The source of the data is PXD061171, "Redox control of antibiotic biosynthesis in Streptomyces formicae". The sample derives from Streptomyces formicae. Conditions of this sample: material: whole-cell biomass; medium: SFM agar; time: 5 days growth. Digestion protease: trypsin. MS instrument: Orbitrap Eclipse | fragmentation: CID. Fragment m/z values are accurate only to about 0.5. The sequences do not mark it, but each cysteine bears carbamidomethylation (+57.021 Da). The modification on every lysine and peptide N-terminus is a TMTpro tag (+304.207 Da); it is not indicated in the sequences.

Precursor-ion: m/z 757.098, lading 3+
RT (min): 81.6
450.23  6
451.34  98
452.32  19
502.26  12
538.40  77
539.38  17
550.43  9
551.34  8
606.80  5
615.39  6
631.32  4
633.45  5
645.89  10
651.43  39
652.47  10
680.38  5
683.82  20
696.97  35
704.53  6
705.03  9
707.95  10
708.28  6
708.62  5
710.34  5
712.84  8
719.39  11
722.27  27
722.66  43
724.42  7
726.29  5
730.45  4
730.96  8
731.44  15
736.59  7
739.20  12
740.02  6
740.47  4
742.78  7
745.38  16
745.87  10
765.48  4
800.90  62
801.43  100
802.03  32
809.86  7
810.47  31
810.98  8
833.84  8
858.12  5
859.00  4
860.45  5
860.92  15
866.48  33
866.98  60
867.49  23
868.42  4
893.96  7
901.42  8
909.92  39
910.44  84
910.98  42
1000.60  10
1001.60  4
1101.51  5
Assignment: LSDVPAITEESTALSK
Match confidence: very strong, 99%
Could also be: nothing close
Molecular formula: C87[13C]14H171N19[15N]4O34
Explained intensity: 47%
Bonds covered: 8 of 15
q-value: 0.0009
Protein: DNA-3-methyladenine glycosylase (KY5_5249, A0A291QFH0)
Taxon: Streptomyces formicae
Residues whose order the peaks leave open: L1-V4, P5-I7, S11-T12
Fragment annotation: y1 (451.34), y1 isotope (452.32), y2 (538.40), y2 isotope (539.38), y3-18 (633.45), y3 (651.43), y3 isotope (652.47), b10^2+ (680.38), y4-18 (704.53), b4 (719.39), y4 (722.66), b13-18^2+ (800.90), b14^2+ (866.48), b15^2+ (909.92), y6 (910.44), b7 (1000.60), b7 isotope (1001.60), b8 (1101.51)